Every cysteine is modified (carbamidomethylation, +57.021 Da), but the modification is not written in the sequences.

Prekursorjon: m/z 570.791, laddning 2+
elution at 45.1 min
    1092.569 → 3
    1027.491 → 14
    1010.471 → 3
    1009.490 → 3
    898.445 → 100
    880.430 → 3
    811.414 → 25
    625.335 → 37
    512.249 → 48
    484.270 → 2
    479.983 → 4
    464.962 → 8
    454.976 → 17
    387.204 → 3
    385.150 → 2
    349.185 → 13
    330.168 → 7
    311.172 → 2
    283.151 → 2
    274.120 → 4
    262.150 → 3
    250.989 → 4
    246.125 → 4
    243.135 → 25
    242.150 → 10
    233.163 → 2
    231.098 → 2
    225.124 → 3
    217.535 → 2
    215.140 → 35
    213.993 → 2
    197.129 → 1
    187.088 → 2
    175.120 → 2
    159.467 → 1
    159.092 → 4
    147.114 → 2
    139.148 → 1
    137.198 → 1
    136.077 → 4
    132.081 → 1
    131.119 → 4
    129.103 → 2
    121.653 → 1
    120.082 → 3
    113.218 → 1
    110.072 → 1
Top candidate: LQ(+0.98)SWLYSSR (high)
Modified residues: deamidation on Q2
Monoisotopic mass: 1139.5611 Da
Matched intensity: 79%
Bond coverage: 8 of 8
Protein match: NADH dehydrogenase [ubiquinone] 1 alpha subcomplex subunit 10, mitochondrial (NDUFA10, O95299)
Protein positions: 131-139
Organism: Homo sapiens
Precursor neutral mass: 1139.567 Da
Ion assignments: {"898.445": "y7", "512.249": "y4", "625.335": "y5", "215.140": "a2", "811.414": "y6", "243.135": "b2", "1027.491": "y8", "349.185": "y3", "330.168": "b3", "159.092": "imm(W)", "246.125": "int SW-CO", "274.120": "int SW", "136.077": "imm(Y)", "387.204": "int SWL", "1010.471": "y8-NH3", "225.124": "b2-H2O", "262.150": "y2", "880.430": "y7-H2O", "175.120": "y1"}

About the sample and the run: The sample was obtained from Homo sapiens. The protease here was trypsin. These are HCD spectra.